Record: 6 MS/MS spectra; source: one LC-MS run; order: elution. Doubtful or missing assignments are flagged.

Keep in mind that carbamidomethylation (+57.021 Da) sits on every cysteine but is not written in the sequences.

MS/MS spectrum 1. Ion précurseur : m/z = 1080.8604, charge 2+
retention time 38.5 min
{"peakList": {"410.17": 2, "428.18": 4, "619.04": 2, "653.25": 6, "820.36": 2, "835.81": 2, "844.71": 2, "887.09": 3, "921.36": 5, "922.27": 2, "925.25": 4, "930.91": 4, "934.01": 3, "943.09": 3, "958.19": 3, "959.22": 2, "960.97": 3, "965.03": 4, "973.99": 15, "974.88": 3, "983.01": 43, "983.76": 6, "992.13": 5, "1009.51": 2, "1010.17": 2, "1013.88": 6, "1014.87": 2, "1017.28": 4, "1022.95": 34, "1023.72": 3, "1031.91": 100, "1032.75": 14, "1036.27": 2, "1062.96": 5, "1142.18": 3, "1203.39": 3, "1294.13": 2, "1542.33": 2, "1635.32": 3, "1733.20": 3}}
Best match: AMGDEDS(+79.97)GDS(+79.97)DTS(+79.97)PKPSPK
Certainty: 0.85
Could also be: anything else, 0.15
Modifications: phosphorylation on S7, phosphorylation on S10 and phosphorylation on S13
Calculated mass: 2159.7045 Da
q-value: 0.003
Protein match: Disks large-associated protein 1 (Dlgap1, Q9D415)
Fragment assignments: 428.18 y4 | 653.25 y6 | 820.36 y7 | 921.36 y8 | 1203.39 y10 | 619.04 b6 | 958.19 b9 | 410.17 y4-18 | 930.91 y17-98^2+ | 1142.18 b11-98 | 1635.32 b15-98 | 1031.91 precursor-98^2+ | 922.27 y8 M+1

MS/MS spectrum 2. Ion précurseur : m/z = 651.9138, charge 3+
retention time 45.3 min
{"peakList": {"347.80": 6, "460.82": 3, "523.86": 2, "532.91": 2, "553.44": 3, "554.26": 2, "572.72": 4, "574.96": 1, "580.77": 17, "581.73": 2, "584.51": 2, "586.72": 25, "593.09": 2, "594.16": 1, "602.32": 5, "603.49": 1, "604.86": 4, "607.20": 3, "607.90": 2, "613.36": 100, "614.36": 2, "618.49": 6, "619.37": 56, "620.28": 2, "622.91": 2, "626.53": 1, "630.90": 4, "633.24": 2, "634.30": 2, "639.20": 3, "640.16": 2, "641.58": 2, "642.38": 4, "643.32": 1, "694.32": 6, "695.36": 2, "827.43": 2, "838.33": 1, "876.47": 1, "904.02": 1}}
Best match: SDDSKS(+79.97)S(+79.97)S(+79.97)PEPVTHLK
Certainty: 0.10
Could also be: SDDS(+79.97)KSS(+79.97)S(+79.97)PEPVTHLK, 0.10; SDDS(+79.97)KS(+79.97)SS(+79.97)PEPVTHLK, 0.10; S(+79.97)DDS(+79.97)KSSS(+79.97)PEPVTHLK, 0.05; anything else, 0.65
Fragment assignments (best match): 694.32 y6 | 347.80 y6^2+ | 460.82 y8^2+ | 602.32 b6-98 | 619.37 precursor-98^3+ | 603.49 b6-98 M+1 | 695.36 y6 M+1

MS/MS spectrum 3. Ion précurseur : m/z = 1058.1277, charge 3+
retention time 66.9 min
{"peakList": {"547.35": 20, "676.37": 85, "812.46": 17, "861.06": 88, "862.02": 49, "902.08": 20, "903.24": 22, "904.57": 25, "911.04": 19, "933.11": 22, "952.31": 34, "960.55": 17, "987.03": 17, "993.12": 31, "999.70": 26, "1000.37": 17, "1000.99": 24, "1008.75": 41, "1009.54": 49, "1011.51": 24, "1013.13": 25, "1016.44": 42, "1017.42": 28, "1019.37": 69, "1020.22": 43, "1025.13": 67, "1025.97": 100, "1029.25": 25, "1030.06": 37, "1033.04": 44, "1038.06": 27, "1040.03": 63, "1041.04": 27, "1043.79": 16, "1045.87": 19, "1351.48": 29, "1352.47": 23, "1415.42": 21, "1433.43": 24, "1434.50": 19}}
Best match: EESLAREDSPLGS(+79.97)PGSQPGT(+79.97)PDEQPVFGK at M+1
Certainty: 0.40
Could also be: EESLAREDS(+79.97)PLGSPGSQPGT(+79.97)PDEQPVFGK at M+1, 0.35; EES(+79.97)LAREDSPLGSPGSQPGT(+79.97)PDEQPVFGK at M+1, 0.15
Protein match: Ermin (Ermn, Q5EBJ4)
Fragment assignments (best match): 547.35 y5 | 1016.44 y9 | 1351.48 y12 | 676.37 y12^2+ | 812.46 y15^2+ | 861.06 y16^2+ | 911.04 b17^2+ | 1000.37 b9-17 | 1433.43 b13-18 | 902.08 b17-18^2+ | 1025.13 precursor-98^3+ | 1352.47 y12 M+1 | 1434.50 b13-18 M+1

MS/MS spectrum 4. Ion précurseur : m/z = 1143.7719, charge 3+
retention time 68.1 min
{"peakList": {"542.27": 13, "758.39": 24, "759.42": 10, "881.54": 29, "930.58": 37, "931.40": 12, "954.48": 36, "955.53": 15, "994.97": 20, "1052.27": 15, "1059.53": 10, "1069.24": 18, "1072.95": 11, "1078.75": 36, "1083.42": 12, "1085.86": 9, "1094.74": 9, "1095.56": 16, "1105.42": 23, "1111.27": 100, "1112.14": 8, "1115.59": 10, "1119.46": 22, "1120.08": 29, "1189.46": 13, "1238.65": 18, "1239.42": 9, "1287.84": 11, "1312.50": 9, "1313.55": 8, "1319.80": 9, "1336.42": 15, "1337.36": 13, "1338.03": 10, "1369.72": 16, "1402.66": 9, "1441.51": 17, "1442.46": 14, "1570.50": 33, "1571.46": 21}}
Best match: GQMTEDIRS(+79.97)DVEEPDS(+79.97)S(+79.97)DDEPVSEGPQLK
Certainty: 0.60
Could also be: GQMT(+79.97)EDIRSDVEEPDS(+79.97)S(+79.97)DDEPVSEGPQLK, 0.25; anything else, 0.15
Protein match: Ceramide synthase 4 (Cers4, Q9D6J1)
Fragment assignments (best match): 542.27 y5 | 758.39 y7 | 954.48 y9 | 1083.42 y10 | 1313.55 y12 | 930.58 y16^2+ | 994.97 y17^2+ | 1059.53 y18^2+ | 1312.50 b11 | 1441.51 b12 | 1570.50 b13 | 1238.65 b20^2+ | 1336.42 b22^2+ | 1189.46 b20-98^2+ | 881.54 y16-98^2+ or y15^2+ | 1111.27 precursor-98^3+ | 759.42 y7 M+1 | 955.53 y9 M+1 | 1442.46 b12 M+1 | 1571.46 b13 M+1

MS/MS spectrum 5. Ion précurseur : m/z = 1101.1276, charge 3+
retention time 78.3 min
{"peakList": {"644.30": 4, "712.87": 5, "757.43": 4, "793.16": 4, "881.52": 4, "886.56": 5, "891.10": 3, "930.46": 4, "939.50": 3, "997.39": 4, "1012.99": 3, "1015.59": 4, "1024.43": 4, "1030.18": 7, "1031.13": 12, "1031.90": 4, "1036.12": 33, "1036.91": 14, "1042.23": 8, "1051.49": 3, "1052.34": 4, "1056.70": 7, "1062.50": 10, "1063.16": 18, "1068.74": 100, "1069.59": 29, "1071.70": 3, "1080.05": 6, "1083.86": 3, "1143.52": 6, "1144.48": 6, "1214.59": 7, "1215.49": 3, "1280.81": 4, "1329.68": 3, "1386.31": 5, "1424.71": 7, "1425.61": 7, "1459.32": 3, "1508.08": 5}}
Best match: SVVNS(+79.97)PHHS(+79.97)TQS(+79.97)DTCPLAQEEILEINR
Certainty: 0.15
Could also be: S(+79.97)VVNS(+79.97)PHHSTQS(+79.97)DTCPLAQEEILEINR, 0.15; S(+79.97)VVNS(+79.97)PHHS(+79.97)TQSDTCPLAQEEILEINR, 0.10; SVVNS(+79.97)PHHSTQS(+79.97)DT(+79.97)CPLAQEEILEINR, 0.05; anything else, 0.55
Fragment assignments (best match): 644.30 y5 | 757.43 y6 | 886.56 y7 | 1015.59 y8 | 1143.52 y9 | 1214.59 y10 | 1424.71 y12 | 712.87 y12^2+ | 1080.05 b18^2+ | 1329.68 b22^2+ | 997.39 y8-18 | 1036.12 b17-17^2+ | 1031.13 b18-98^2+ | 1068.74 precursor-98^3+ | 1215.49 y10 M+1 | 1425.61 y12 M+1

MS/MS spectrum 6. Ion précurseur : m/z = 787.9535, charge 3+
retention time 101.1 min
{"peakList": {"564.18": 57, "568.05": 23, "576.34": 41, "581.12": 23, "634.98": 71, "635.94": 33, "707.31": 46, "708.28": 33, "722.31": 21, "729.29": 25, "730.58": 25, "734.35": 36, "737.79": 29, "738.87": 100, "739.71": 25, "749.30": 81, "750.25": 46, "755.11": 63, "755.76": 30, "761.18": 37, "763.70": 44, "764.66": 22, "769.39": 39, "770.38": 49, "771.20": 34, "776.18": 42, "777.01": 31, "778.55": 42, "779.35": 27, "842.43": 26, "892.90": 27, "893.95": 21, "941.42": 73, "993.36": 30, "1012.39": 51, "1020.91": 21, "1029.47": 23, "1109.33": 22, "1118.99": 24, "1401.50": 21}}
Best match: S(+79.97)PES(+79.97)LSS(+79.97)PAMEDLAMEWGGK
Certainty: 0.25
Could also be: S(+79.97)PESLS(+79.97)S(+79.97)PAMEDLAMEWGGK, 0.20; SPES(+79.97)LS(+79.97)S(+79.97)PAMEDLAMEWGGK, 0.05; anything else, 0.50
Fragment assignments (best match): 576.34 y5 | 707.31 y6 | 778.55 y7 | 568.05 y10^2+ | 761.18 b6 | 755.11 precursor-98^3+

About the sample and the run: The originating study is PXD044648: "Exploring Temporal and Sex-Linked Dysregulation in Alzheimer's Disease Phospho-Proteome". Species sampled: Mus musculus. The sample: material: hippocampus; time: 9 months of age; extract: TiO2-enriched phosphopeptides. The sample was digested using trypsin. MS2 spectra: CID, acquired on LTQ Orbitrap Elite. Fragment masses are of low resolution, good to about 0.5 m/z.